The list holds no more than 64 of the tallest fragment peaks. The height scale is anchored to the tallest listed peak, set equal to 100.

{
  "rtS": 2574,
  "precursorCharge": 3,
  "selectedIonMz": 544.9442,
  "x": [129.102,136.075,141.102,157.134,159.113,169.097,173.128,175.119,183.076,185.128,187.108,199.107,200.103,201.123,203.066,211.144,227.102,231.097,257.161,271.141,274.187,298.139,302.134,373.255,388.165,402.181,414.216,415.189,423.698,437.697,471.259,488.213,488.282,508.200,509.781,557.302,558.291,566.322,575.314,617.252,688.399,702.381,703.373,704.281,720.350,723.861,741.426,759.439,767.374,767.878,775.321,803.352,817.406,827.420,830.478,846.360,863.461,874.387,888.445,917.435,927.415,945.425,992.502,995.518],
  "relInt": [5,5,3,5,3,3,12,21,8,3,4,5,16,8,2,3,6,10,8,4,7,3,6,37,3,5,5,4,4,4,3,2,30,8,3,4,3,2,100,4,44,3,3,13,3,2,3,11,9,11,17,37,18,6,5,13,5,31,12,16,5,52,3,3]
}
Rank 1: VSERDTDAALSDVVR
Confidence in the match: almost certain, 99%
Monoisotopic mass: 1631.8115 Da | Error: -0.4 ppm | Bond coverage: 10 of 14 | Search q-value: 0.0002 | Source protein: ATP-dependent DNA helicase UvrD2 (uvrD2, P9WMP9) | Position in protein: 416-430 | Species: Mycobacterium tuberculosis | Observed mass: 1631.811 Da
Labelled peaks: 575.31 y5 | 945.43 b9 | 688.40 y6 | 373.26 y3 | 803.35 b7 | 874.39 b8 | 488.28 y4 | 175.12 y1 | 917.44 a9 | 173.13 internal LS-28 | 759.44 y7 | 767.88 y14^2 M+1 | 767.37 y14^2 | 201.12 internal LS | 257.16 y2-17 | 274.19 y2 | 302.13 internal SDV | 157.13 internal AL-28 | 402.18 b7^2 | 830.48 y8 | 927.42 b9-18 | 557.30 y5-18 | 187.11 b2 | 437.70 b8^2 | 298.14 b3-18 | 185.13 internal AL | 159.11 a2 | 558.29 y5-17 | 169.10 b2-18 | 471.26 y4-17 | 741.43 y7-18 | 488.21 internal SERD | 203.07 internal SD | 723.86 y13^2

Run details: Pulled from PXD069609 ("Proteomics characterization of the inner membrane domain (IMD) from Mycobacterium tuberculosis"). Sampled organism(s): Mycobacterium tuberculosis TBR27. Conditions of this sample: material: inner membrane domain fraction; medium: Middlebrook 7H9 with OADC. The proteins had been digested by trypsin. Instrument: Q Exactive.